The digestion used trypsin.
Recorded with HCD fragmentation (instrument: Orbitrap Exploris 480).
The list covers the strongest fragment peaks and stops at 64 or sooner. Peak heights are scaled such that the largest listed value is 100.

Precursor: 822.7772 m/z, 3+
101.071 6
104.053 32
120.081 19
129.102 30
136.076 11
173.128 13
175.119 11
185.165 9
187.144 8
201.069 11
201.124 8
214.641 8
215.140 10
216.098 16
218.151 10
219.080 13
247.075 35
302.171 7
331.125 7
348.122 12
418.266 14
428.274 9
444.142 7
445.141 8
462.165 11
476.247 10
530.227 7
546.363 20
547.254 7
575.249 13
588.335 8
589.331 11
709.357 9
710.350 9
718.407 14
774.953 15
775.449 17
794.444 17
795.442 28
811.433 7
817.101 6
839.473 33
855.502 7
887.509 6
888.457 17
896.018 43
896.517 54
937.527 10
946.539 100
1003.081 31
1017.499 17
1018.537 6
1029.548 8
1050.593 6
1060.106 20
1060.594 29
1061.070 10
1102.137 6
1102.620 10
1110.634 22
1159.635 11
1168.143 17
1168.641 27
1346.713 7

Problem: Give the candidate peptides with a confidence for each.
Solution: MDTNLTLELFIGRGMIDKSLAK
Confidence in the match: very strong, 99%

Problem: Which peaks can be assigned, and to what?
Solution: [(104.053, "imm. M"), (120.081, "imm. F"), (129.102, "y1-H2O"), (187.144, "internal LT-CO"), (201.124, "y2-NH3"), (215.140, "internal LT"), (216.098, "internal TN"), (218.151, "y2"), (219.080, "a2"), (247.075, "b2"), (331.125, "internal DTN"), (348.122, "b3"), (418.266, "y4"), (445.141, "b4-NH3"), (462.165, "b4"), (546.363, "y5"), (547.254, "a5"), (575.249, "b5"), (588.335, "y11^2"), (718.407, "y13^2"), (774.953, "y14^2"), (775.449, "y14^2 13C"), (817.101, "parent-NH3^3"), (839.473, "y15^2"), (887.509, "y8-H2O"), (896.018, "y16^2"), (896.517, "y16^2 13C"), (937.527, "y17-H2O^2"), (946.539, "y17^2"), (1003.081, "y18^2"), (1060.106, "y19^2"), (1110.634, "y20^2"), (1159.635, "y21-NH3^2"), (1168.143, "y21^2"), (1168.641, "y21^2 13C")]

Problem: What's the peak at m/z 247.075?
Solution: Ion: b2. m/z: 247.075. Corresponds to the first 2 residues (MD), charge 1+.

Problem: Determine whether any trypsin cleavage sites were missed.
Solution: After R13 and K18; 2 in total.